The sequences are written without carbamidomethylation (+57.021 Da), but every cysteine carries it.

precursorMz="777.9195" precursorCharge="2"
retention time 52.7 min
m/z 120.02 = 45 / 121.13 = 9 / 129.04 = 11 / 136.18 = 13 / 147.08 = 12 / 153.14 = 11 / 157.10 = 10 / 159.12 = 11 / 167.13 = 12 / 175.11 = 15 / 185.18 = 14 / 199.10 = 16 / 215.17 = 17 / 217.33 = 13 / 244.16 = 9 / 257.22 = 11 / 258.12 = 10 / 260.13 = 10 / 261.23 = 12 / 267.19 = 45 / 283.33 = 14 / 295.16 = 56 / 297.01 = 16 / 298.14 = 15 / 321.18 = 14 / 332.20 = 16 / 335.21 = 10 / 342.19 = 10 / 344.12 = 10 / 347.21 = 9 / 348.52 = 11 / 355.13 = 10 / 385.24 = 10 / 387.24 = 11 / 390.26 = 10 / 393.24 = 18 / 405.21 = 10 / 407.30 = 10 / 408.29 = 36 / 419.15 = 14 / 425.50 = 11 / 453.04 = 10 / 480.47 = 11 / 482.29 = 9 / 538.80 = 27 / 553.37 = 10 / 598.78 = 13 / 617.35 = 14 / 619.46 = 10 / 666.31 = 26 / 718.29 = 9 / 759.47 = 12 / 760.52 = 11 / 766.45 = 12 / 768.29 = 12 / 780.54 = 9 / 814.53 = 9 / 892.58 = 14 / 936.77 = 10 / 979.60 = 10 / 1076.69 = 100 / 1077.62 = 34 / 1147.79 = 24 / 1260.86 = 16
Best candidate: FFLAPSILSADFAR (very strong)
Cleavages seen: 8 of 13
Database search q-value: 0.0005
Protein match: Ribulose-phosphate 3-epimerase (rpe, P57603)
Precursor neutral mass: 1553.824 Da
Residues whose order the peaks leave open: S9-D11, F12-A13
Peak identities:
m/z 120.02 = 45 "unknown" / 121.13 = 9 "unknown" / 129.04 = 11 "unknown" / 136.18 = 13 "unknown" / 147.08 = 12 "unknown" / 153.14 = 11 "unknown" / 157.10 = 10 "y1-H2O" / 159.12 = 11 "unknown" / 167.13 = 12 "unknown" / 175.11 = 15 "y1" / 185.18 = 14 "unknown" / 199.10 = 16 "unknown" / 215.17 = 17 "unknown" / 217.33 = 13 "unknown" / 244.16 = 9 "unknown" / 257.22 = 11 "unknown" / 258.12 = 10 "unknown" / 260.13 = 10 "unknown" / 261.23 = 12 "unknown" / 267.19 = 45 "a2" / 283.33 = 14 "unknown" / 295.16 = 56 "b2" / 297.01 = 16 "unknown" / 298.14 = 15 "unknown" / 321.18 = 14 "unknown" / 332.20 = 16 "unknown" / 335.21 = 10 "unknown" / 342.19 = 10 "unknown" / 344.12 = 10 "unknown" / 347.21 = 9 "unknown" / 348.52 = 11 "unknown" / 355.13 = 10 "unknown" / 385.24 = 10 "unknown" / 387.24 = 11 "unknown" / 390.26 = 10 "b3-H2O or y7++" / 393.24 = 18 "y3" / 405.21 = 10 "unknown" / 407.30 = 10 "unknown" / 408.29 = 36 "b3" / 419.15 = 14 "unknown" / 425.50 = 11 "unknown" / 453.04 = 10 "unknown" / 480.47 = 11 "unknown" / 482.29 = 9 "unknown" / 538.80 = 27 "y10++" / 553.37 = 10 "unknown" / 598.78 = 13 "unknown" / 617.35 = 14 "unknown" / 619.46 = 10 "unknown" / 666.31 = 26 "y6" / 718.29 = 9 "unknown" / 759.47 = 12 "unknown" / 760.52 = 11 "unknown" / 766.45 = 12 "unknown" / 768.29 = 12 "unknown" / 780.54 = 9 "unknown" / 814.53 = 9 "unknown" / 892.58 = 14 "y8" / 936.77 = 10 "unknown" / 979.60 = 10 "y9" / 1076.69 = 100 "y10" / 1077.62 = 34 "y10 isotope" / 1147.79 = 24 "y11" / 1260.86 = 16 "y12"

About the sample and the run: In terms of species, the sample is from Buchnera aphidicola str. APS (Acyrthosiphon pisum). Digested with trypsin. MS used: Orbitrap Fusion. The fragment scans are low resolution (about ±0.5 m/z).